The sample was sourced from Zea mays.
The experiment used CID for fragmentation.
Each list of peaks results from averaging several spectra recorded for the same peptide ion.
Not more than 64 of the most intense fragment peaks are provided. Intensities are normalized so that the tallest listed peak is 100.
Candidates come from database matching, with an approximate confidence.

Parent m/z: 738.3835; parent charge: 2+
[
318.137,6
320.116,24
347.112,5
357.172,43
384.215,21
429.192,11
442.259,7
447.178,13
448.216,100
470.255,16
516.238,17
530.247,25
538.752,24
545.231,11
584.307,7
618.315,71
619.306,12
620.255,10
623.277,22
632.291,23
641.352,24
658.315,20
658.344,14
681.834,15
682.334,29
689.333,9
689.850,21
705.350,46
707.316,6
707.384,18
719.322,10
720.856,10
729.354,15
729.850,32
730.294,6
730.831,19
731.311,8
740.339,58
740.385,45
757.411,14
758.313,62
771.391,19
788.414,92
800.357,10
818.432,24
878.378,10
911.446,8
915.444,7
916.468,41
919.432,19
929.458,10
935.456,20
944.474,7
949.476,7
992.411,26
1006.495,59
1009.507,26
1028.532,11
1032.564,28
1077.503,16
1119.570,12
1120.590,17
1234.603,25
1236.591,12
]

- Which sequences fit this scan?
  LQDIGMISAVPGM[Oxidation]K (0.99)

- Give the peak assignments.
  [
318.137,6 ?
320.116,24 ?
347.112,5 ?
357.172,43 b3+
384.215,21 y4-CH4SO+
429.192,11 ?
442.259,7 a4+
447.178,13 ?
448.216,100 y4+
470.255,16 b4+
516.238,17 ?
530.247,25 ?
538.752,24 ?
545.231,11 ?
584.307,7 ?
618.315,71 y6+
619.306,12 ?
620.255,10 ?
623.277,22 ?
632.291,23 ?
641.352,24 y7-CH4SO+
658.315,20 b6+
658.344,14 ?
681.834,15 y13++
682.334,29 ?
689.333,9 ?
689.850,21 ?
705.350,46 y7+
707.316,6 ?
707.384,18 ?
719.322,10 ?
720.856,10 ?
729.354,15 ?
729.850,32 precursor-NH3++
730.294,6 ?
730.831,19 ?
731.311,8 ?
740.339,58 ?
740.385,45 ?
757.411,14 ?
758.313,62 ?
771.391,19 b7+
788.414,92 ?
800.357,10 ?
818.432,24 y8+
878.378,10 ?
911.446,8 b9-H2O+
915.444,7 ?
916.468,41 ?
919.432,19 ?
929.458,10 b9+
935.456,20 ?
944.474,7 ?
949.476,7 y9+
992.411,26 ?
1006.495,59 y10+
1009.507,26 ?
1028.532,11 b10+
1032.564,28 ?
1077.503,16 ?
1119.570,12 y11+
1120.590,17 ?
1234.603,25 y12+
1236.591,12 ?
]

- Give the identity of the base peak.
  m/z 448.216: y4+, the last 4 residues (PGMK), charge 1+.

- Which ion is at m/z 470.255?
  The ion b4+ gives the peak at m/z 470.255; it corresponds to the first 4 residues (LQDI), charge 1+.

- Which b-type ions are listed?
  b3, b4, b6, b7, b9 and b10.

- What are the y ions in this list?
  y4, y6, y7, y8, y9, y10, y11, y12 and y13.